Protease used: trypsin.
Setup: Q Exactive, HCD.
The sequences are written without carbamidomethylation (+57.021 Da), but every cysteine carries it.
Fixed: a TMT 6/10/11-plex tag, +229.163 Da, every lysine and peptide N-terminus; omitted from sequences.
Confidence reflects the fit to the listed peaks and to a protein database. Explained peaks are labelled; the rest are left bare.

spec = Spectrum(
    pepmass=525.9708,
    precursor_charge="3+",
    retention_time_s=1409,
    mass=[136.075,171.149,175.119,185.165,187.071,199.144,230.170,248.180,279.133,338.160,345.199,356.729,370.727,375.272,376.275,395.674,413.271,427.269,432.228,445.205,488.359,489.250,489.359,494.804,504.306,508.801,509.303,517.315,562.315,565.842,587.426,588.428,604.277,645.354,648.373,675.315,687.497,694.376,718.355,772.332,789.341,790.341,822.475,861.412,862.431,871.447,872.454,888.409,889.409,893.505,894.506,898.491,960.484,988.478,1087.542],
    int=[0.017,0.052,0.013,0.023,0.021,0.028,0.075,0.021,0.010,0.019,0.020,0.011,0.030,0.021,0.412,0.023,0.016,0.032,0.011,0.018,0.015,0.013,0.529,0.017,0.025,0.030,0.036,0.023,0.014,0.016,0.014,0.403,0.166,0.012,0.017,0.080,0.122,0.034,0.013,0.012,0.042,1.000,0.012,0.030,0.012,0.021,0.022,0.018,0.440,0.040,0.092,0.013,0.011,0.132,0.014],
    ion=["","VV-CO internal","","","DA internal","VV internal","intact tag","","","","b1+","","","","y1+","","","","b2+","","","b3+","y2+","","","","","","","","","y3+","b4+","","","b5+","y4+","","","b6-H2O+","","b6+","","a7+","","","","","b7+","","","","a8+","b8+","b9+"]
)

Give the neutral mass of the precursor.
Mass (neutral) 1574.891 Da, computed as (m/z − 1.00728) × 3.

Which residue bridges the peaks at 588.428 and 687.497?
Delta = 99.069; match: valine (V) (residue mass 99.068).

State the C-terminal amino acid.
K (lysine).

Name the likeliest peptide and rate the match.
1. DSGDADVVVLK: 99%